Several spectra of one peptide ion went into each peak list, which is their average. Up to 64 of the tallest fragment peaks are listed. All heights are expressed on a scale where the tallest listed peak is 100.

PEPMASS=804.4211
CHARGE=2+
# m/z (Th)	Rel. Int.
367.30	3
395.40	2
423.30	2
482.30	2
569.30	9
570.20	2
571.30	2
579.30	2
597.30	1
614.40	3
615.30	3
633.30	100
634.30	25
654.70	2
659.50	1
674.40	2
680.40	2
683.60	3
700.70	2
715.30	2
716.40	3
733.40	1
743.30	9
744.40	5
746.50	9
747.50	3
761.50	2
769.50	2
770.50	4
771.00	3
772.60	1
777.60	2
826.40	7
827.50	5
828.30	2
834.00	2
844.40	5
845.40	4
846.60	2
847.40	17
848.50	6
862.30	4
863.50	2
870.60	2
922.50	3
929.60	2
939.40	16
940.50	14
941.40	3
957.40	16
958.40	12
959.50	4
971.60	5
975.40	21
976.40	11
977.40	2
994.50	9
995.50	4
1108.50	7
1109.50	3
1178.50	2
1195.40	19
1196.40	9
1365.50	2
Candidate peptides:
1. EIGISNFTIPLM(+15.99)EK | 0.99
PTMs: oxidation on M12
Calculated monoisotopic mass: 1606.8276 Da
Labelled peaks: 633.30 [y5]; 634.30 [y5 isotope]; 975.40 [b9]; 1195.40 [y10]; 847.40 [y7]; 957.40 [b9-H2O]; 976.40 [b9 isotope]; 743.30 [b7-H2O]; 746.50 [y6]; 1196.40 [y10 isotope]; 994.50 [y8]; 1108.50 [y9]; 848.50 [y7 isotope]; 844.40 [b8-H2O]; 995.50 [y8 isotope]; 862.30 [b8]; 614.40 [b6]; 747.50 [y6 isotope]; 1109.50 [y9 isotope]

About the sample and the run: Sampled organism(s): Escherichia coli. Frag. method: CID. The fragment scans are low resolution (about ±0.5 m/z).